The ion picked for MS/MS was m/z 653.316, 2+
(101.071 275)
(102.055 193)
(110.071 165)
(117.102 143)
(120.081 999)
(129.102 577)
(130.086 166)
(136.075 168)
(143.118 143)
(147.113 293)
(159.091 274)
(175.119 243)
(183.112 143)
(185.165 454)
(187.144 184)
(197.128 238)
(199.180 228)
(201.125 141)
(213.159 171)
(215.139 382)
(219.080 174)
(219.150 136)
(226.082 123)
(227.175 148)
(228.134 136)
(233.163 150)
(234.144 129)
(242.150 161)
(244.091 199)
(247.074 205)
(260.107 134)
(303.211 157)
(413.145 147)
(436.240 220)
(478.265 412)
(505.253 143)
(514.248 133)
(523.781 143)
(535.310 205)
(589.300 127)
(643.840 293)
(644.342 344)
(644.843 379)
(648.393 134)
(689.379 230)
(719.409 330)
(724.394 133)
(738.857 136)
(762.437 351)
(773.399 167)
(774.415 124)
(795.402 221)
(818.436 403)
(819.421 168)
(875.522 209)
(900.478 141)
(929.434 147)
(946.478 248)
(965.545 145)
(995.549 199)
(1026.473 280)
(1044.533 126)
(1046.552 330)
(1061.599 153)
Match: DMLQEALMAQR
Posterior probability: 0.75
Peak annotations: 101.071: imm Q; 946.478: y8; 175.119: y1; 689.379: y6; 247.074: b2; 102.055: imm E; 219.080: a2; 505.253: y4

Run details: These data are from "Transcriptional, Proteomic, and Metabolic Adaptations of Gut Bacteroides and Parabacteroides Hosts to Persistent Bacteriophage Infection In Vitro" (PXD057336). The enzyme used for digestion was trypsin. Instrument: Orbitrap Exploris 480; fragmentation: HCD.